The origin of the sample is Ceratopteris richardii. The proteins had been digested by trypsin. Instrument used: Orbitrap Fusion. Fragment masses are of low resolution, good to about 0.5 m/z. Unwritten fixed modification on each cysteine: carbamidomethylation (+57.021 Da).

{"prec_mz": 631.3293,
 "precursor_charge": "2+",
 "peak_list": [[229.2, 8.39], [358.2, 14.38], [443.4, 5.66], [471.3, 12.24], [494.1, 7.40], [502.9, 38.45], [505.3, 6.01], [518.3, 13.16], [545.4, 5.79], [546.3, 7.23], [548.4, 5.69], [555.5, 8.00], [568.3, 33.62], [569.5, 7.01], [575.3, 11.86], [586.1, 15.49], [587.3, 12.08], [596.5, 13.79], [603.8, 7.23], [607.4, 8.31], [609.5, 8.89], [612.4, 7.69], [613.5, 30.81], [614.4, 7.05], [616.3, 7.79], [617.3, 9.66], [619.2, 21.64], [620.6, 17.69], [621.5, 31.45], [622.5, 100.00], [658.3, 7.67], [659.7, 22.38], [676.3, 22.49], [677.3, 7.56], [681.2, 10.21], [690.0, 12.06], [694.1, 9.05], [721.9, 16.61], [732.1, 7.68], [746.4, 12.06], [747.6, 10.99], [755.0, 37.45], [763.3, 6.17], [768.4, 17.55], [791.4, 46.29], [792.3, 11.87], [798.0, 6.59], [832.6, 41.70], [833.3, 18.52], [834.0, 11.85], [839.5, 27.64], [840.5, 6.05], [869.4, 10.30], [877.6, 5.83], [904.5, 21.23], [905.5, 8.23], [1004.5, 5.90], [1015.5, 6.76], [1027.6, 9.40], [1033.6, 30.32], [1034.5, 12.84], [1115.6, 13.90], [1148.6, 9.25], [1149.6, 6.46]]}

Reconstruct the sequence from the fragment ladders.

With a charge of 2+, the precursor at m/z 631.3293 amounts to 1260.644 Da as a neutral molecule.

y ladder (C-terminus first), start = water + proton (19.018):
y 575.3: +556.3 = a stretch of undetermined residues
y 676.3: +101.0 = T
y 791.4: +115.1 = D
y 904.5: +113.1 = L/I
y 1033.6: +129.1 = E
y 1148.6: +115.0 = D
Spacing between the final y ion and MH+: 113.1 = L/I

From the N-terminus, the b series, with one proton (1.007) as its origin:
b2 229.2: +228.2 = a mass that would fit D + L/I, or E + V, or M + P, or N + N
b3 358.2: +129.0 = E
b 1115.6: +757.4 = a stretch of undetermined residues
Last b -> MH+ - H2O (whole peptide): 128.0 = K/Q

The complement of y 575.3 lies 428.2 from b 1115.6: a stretch of undetermined residues

That gives LDELDT(428.2 Da)(K/Q); these steps do not settle the rest. Any L could be I.

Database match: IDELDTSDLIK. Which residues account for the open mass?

- SDLI: calculated 428.227, observed 428.2
Total: 1260.645 Da calculated, 1260.644 Da from the precursor.

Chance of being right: 0.99
Ion assignments: b2 at 229.2, b3 at 358.2, a4 at 443.4, b4 or y4-NH3 at 471.3, b5-H2O at 568.3, y5 at 575.3, precursor-H2O²⁺ at 622.5, y6-H2O at 658.3, y6 at 676.3, y6+i at 677.3, a7 at 746.4, y7 at 791.4, y7+i at 792.3, y8 at 904.5, y8+i at 905.5, y9-H2O at 1015.5, y9 at 1033.6, y9+i at 1034.5, b10 at 1115.6, y10 at 1148.6, y10+i at 1149.6